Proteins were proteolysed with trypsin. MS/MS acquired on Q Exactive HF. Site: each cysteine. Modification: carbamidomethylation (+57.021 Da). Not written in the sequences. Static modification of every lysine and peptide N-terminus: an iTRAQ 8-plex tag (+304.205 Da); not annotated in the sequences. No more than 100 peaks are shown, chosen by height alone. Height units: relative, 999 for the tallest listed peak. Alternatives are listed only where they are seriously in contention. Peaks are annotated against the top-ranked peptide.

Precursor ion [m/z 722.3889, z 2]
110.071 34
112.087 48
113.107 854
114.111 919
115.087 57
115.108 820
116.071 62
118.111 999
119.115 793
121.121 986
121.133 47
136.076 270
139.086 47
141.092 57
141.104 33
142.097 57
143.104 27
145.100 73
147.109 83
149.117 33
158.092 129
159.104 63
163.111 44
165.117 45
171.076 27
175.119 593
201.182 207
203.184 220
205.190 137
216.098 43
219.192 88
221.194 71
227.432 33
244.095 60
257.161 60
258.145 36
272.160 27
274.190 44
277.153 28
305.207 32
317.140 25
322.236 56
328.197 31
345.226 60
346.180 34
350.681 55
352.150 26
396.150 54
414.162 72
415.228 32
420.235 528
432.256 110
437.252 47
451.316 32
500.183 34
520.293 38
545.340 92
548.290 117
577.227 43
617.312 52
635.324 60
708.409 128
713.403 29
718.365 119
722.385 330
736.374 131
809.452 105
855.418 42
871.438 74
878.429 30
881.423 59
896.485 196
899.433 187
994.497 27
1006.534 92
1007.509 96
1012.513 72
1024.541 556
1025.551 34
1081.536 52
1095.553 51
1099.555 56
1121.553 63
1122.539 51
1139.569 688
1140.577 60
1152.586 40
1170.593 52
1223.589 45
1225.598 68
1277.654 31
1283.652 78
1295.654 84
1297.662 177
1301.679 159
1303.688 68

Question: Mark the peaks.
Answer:
ion	m/z
reporter	118.111
reporter	121.121
reporter	114.111
reporter	113.107
reporter	115.108
reporter	119.115
y1+	175.119
y9+	1024.541
b1+	420.235
prec++	722.385
immonium Y	136.076
y8+	896.485
b5+	899.433
b4+	736.374
y1-NH3+	158.092
y6+	708.409
b4-H2O+	718.365
b2+	548.290
y4+	432.256
y7+	809.452
y9-NH3+	1007.509
y9-H2O+	1006.534
y5+	545.340
b6+	1012.513
b3+	635.324
y3+	345.226
y2-NH3+	257.161
b5-H2O+	881.423
b7+	1099.555
b8+	1170.593
b3-H2O+	617.312
b7-H2O+	1081.536
immonium R-NH3	112.087
y2+	274.190
QS internal	216.098
b8-H2O+	1152.586
a2+	520.293
SAV internal	258.145
y9+ iso1	1025.551
y4-NH3+	415.228
y3-NH3+	328.197
YI internal	277.153
ISA internal	272.160
b6-H2O+	994.497
STY internal	352.150

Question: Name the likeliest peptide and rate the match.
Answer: DQSTYISAVR, probability 99%

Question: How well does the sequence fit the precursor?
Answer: m/z (calc) = 722.3909; error = -2.7 ppm.

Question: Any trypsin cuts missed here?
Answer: Zero.

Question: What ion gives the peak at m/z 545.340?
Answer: m/z 545.340 is assigned as y5+, that is, the last 5 residues (ISAVR), charge 1+.